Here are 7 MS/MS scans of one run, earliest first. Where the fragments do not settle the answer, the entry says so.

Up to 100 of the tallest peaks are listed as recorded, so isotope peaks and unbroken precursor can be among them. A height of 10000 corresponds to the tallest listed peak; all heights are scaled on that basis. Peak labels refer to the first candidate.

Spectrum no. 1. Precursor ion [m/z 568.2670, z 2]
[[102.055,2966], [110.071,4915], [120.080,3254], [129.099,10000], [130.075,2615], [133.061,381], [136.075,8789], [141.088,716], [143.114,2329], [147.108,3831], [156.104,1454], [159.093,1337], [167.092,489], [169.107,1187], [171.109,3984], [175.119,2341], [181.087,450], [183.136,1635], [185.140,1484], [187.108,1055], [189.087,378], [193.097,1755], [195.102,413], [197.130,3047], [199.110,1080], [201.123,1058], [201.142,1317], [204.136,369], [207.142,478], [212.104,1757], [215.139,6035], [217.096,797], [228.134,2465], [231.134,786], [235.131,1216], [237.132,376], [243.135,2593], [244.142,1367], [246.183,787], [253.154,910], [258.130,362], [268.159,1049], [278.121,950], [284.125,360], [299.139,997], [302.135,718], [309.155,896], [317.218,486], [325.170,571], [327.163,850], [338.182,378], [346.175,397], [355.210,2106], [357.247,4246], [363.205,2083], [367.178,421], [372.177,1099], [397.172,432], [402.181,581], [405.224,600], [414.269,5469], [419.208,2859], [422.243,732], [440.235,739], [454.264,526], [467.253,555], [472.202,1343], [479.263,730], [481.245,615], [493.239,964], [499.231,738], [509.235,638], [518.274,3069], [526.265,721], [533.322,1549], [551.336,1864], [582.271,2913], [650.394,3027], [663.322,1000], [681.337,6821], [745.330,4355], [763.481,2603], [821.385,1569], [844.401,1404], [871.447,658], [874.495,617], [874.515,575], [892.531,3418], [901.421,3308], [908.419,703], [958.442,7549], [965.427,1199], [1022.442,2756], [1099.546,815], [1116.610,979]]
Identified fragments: 175.119 -> y1 | 419.208 -> y3 | 582.271 -> y4 | 745.330 -> y5 | 965.427 -> y7 | 1022.442 -> y8 | 228.134 -> b3 | 355.210 -> y3-64 | 402.181 -> y3-17 | 518.274 -> y4-64 | 681.337 -> y5-64 | 844.401 -> y6-64 | 901.421 -> y7-64 | 958.442 -> y8-64 | 136.075 -> imm(Y)
Best match: LGGYYYPM(ox)R, 0.75; alternatively LGGYYYP(ox)MR, 0.20

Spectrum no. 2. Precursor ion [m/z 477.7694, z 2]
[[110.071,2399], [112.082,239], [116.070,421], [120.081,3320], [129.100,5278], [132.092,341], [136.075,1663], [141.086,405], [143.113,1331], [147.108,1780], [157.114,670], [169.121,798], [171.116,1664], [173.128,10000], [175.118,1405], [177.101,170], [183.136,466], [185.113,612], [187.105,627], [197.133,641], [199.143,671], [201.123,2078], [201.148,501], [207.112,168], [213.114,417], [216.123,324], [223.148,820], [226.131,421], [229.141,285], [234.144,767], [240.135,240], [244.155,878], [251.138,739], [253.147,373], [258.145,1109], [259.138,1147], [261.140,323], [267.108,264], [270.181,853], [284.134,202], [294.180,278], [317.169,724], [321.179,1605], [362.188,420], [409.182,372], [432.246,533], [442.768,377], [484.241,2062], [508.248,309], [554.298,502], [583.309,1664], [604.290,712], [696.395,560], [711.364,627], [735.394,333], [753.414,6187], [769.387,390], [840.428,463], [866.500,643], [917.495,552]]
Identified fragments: 234.144 -> y2 | 321.179 -> y3 | 484.241 -> y4 | 583.309 -> y5 | 696.395 -> y6 | 753.414 -> y7 | 866.500 -> y8 | 201.123 -> b2 | 258.145 -> b3 | 240.135 -> b3-18 | 173.128 -> a2 | 270.181 -> internal GLV | 136.075 -> imm(Y)
Best match: SLGLVYSSK at M+1, 0.99
Elemental formula: C43H72N10O14; Residues whose order the peaks leave open: S8-K9

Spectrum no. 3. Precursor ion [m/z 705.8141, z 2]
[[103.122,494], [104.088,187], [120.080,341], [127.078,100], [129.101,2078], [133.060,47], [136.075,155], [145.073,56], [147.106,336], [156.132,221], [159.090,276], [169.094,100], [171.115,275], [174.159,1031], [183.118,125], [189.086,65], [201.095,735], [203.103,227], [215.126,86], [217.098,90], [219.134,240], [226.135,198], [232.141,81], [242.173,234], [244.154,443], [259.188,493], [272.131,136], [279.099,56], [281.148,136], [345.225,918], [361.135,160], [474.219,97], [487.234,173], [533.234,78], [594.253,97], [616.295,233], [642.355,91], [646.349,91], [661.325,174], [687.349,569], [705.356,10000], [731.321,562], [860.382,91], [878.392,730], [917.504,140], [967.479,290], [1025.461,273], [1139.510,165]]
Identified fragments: 616.295 -> y5 | 731.321 -> y6 | 878.392 -> y7 | 1025.461 -> y8 | 1139.510 -> y9 | 533.234 -> b5 | 129.101 -> y1-18 | 860.382 -> y7-18 | 120.080 -> imm(F)
Best match: AEANFFN(deam)EDQPK, 0.85
Elemental formula: C62H87N15O23; Residues whose order the peaks leave open: A1-A3, E8-K12

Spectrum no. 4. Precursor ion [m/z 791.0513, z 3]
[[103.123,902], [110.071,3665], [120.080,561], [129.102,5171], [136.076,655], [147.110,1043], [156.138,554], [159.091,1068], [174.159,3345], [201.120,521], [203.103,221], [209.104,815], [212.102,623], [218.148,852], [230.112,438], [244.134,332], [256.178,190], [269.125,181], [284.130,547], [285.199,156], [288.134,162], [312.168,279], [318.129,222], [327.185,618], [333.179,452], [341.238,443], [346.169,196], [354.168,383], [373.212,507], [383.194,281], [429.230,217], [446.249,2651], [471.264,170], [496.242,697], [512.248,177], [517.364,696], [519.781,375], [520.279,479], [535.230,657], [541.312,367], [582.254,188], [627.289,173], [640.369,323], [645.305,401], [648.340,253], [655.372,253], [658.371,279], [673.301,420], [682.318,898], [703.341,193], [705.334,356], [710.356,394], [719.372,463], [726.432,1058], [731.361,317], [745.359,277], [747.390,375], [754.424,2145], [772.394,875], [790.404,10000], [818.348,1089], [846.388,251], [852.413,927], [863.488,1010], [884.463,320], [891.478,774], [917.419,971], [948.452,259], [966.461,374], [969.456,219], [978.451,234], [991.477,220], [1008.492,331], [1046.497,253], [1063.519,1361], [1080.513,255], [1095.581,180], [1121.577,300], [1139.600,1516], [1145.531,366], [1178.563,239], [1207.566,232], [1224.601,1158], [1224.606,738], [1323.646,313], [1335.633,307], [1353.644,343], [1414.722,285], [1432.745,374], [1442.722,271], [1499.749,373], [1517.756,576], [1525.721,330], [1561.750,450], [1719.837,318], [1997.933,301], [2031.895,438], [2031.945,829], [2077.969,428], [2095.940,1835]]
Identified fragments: 373.212 -> y3 | 520.279 -> y4 | 648.340 -> y5 | 747.390 -> y6 | 884.463 -> y7 | 1224.601 -> y10 | 1353.644 -> y11 | 1997.933 -> y17 | 209.104 -> b2 | 535.230 -> b4 | 818.348 -> b7 | 917.419 -> b8 | 1145.531 -> b10 | 129.102 -> y1-18 | 1207.566 -> y10-17 | 1335.633 -> y11-18 | 1719.837 -> y15-18 | 383.194 -> internal PADV | 705.334 -> internal PNEHVQ | 110.071 -> imm(H) | 120.080 -> imm(F) | 136.076 -> imm(Y)
Best match: HAYYPADVVEPNEHVQFPEK at M+2, 0.99
Elemental formula: C109H153N27O33; Residues whose order the peaks leave open: H1-A2, P5-D7, P11-E13, P18-K20

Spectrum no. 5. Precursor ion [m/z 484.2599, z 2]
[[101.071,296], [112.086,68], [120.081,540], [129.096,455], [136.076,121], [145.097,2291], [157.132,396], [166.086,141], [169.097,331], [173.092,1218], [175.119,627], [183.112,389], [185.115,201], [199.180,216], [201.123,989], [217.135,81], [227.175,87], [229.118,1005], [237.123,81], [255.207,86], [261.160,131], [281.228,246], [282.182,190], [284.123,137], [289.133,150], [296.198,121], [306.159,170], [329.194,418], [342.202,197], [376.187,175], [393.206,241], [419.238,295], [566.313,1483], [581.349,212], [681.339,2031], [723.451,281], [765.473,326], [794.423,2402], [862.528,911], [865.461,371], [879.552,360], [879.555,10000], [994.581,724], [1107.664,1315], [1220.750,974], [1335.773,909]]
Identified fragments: 175.119 -> y1 | 306.159 -> y2 | 566.313 -> y4 | 681.339 -> y5 | 794.423 -> y6 | 865.461 -> y7 | 173.092 -> b2 | 289.133 -> y2-17 | 145.097 -> a2 | 376.187 -> internal LDF | 112.086 -> imm(R-17) | 120.081 -> imm(F)
Best match: TALDFLMR at M+1, 0.99
Elemental formula: C43H71N11O12S; Residues whose order the peaks leave open: F5-L6

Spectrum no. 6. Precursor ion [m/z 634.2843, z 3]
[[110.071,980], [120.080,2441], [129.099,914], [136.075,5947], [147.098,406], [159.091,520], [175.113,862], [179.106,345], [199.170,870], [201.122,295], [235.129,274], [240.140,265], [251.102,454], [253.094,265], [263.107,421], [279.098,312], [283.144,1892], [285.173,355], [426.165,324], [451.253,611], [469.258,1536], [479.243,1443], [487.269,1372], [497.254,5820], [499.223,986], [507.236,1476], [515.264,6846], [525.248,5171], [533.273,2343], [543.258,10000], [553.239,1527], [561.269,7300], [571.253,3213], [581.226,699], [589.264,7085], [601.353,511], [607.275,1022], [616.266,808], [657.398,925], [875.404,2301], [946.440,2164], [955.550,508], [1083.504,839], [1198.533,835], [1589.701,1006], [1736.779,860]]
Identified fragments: 875.404 -> y7 | 946.440 -> y8 | 1083.504 -> y9 | 1198.533 -> y10 | 1589.701 -> y13 | 1736.779 -> y14 | 426.165 -> b3 | 283.144 -> a2 | 110.071 -> imm(H) | 120.080 -> imm(F) | 136.075 -> imm(Y)
Best match: YFDYLDHAGGFFYER at M+1, 0.85
Elemental formula: C92H114N20O25; Residues whose order the peaks leave open: Y4-L5, G9-R15

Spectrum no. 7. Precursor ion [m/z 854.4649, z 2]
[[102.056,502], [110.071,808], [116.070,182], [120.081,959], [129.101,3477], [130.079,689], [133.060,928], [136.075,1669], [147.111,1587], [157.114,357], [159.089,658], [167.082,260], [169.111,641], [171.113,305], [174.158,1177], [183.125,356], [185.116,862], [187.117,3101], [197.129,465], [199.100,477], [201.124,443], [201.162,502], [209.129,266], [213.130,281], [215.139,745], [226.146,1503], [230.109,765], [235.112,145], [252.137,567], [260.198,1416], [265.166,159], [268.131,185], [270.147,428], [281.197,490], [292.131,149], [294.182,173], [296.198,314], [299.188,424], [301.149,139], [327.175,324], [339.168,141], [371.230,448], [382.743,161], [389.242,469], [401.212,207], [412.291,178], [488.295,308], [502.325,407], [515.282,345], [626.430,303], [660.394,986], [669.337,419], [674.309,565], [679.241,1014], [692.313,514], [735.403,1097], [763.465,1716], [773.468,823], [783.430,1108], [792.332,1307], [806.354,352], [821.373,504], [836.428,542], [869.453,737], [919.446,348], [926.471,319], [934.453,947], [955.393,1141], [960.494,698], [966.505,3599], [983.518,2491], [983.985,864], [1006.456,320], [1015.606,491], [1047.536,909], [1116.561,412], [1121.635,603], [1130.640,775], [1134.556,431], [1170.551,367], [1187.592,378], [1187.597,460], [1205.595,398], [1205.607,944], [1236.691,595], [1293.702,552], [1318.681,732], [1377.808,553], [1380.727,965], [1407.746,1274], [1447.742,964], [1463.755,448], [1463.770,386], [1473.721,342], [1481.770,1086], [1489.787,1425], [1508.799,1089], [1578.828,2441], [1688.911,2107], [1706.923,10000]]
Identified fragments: 147.111 -> y1 | 260.198 -> y2 | 389.242 -> y3 | 502.325 -> y4 | 660.394 -> y6 | 773.468 -> y7 | 1015.606 -> y9 | 1130.640 -> y10 | 1293.702 -> y11 | 1380.727 -> y12 | 1481.770 -> y13 | 1578.828 -> y14 | 692.313 -> b6 | 821.373 -> b7 | 934.453 -> b8 | 1047.536 -> b9 | 1134.556 -> b10 | 1205.607 -> b11 | 1318.681 -> b12 | 1447.742 -> b13 | 129.101 -> y1-18 | 371.230 -> y3-18 | 1463.770 -> y13-18 | 209.129 -> b2-17 | 674.309 -> b6-18 | 1116.561 -> b10-18 | 1187.592 -> b11-18 | 1706.923 -> precursor | 102.056 -> imm(E) | 136.075 -> imm(Y)
Best match: KPTSYDEIISALELK at M+1, 0.99
Elemental formula: C77H127N17O26; Residues whose order the peaks leave open: none

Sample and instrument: Proteins were digested with trypsin.